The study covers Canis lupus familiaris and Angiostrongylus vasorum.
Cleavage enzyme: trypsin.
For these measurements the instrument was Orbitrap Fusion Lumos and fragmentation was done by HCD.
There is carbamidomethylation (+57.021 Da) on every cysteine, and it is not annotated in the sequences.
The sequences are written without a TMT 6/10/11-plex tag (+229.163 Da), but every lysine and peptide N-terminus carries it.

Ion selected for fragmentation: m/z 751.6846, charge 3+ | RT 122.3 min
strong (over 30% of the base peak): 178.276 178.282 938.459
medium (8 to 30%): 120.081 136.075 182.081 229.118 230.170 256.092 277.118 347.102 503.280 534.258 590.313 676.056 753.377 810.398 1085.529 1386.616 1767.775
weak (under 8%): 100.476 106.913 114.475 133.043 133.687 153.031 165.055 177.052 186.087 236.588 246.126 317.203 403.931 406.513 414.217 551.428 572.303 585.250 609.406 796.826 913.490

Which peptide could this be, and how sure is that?
* SWSYGQFEDGILDACLY	99%

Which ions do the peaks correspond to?
y1 = 182.081, b1 = 317.203, b2 = 503.280, b3 = 590.313, b4 = 753.377, b5 = 810.398, b6 = 938.459, b7 = 1085.529, b10 = 1386.616, b3-H2O = 572.303, int. DAC = 347.102, imm. F = 120.081, imm. C(cam) = 133.043, imm. Y = 136.075, intact tag = 230.170

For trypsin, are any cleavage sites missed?
No.

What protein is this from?
Coagulation factor XIII A chain (A0A8C0NAU3, Canis lupus), residues 261 to 277 (other genes whose proteins hold it: 6).

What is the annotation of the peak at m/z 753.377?
Peak at m/z 753.377, assigned b4: the first 4 residues (SWSY), charge 1+.

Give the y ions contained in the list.
y1.